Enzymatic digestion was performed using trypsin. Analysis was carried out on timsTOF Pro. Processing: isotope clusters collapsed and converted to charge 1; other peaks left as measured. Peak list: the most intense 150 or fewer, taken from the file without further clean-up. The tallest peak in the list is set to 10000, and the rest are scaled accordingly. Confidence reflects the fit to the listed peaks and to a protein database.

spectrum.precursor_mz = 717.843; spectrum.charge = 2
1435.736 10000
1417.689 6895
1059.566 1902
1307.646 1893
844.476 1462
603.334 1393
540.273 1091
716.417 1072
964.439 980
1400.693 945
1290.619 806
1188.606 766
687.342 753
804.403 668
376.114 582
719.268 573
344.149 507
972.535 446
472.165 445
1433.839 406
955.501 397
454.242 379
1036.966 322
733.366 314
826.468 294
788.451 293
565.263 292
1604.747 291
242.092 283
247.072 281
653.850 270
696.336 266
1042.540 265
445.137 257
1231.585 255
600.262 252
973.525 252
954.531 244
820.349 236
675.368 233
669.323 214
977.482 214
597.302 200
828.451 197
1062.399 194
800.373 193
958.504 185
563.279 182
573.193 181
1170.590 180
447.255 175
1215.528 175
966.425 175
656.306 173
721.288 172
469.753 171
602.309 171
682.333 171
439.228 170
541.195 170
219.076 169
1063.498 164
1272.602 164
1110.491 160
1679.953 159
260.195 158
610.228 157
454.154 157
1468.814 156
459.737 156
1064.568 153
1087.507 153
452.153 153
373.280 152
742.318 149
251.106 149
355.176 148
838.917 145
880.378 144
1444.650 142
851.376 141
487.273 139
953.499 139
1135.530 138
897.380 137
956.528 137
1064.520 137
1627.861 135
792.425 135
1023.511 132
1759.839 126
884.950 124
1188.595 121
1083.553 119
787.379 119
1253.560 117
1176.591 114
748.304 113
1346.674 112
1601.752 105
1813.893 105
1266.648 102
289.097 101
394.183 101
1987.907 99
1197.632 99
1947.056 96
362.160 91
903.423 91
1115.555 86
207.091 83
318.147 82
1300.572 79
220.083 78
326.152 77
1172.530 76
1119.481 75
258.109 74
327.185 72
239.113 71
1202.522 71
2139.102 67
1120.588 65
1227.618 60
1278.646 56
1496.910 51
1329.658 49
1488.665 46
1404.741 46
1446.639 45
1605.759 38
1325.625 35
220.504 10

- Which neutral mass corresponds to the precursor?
  A neutral mass of 1433.671 Da follows from (m/z − 1.00728) × 2.

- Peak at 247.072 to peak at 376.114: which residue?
  The spacing comes out at 129.042. That corresponds to glutamate (E), residue mass 129.043.

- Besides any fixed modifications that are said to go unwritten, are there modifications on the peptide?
  No modifications to list.

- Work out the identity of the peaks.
  260.195 [y2]; 373.280 [y3]; 603.334 [y5]; 844.476 [y7]; 972.535 [y8]; 1059.566 [y9]; 1188.606 [y10]; 247.072 [b2]; 376.114 [b3]; 1062.399 [b9]; 826.468 [y7-H2O]; 954.531 [y8-H2O]; 955.501 [y8-NH3]; 1042.540 [y9-NH3]; 1170.590 [y10-H2O]; 445.137 [b4-H2O]; 573.193 [b5-H2O]; 219.076 [a2]

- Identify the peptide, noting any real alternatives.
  {"DMESQQLDDILK": "firm"}

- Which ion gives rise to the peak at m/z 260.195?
  Ion: y2. m/z: 260.195. Corresponds to the last 2 residues (LK), charge 1+.

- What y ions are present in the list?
  y2, y3, y5, y7, y8, y9 and y10.

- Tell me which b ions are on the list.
  b2, b3 and b9.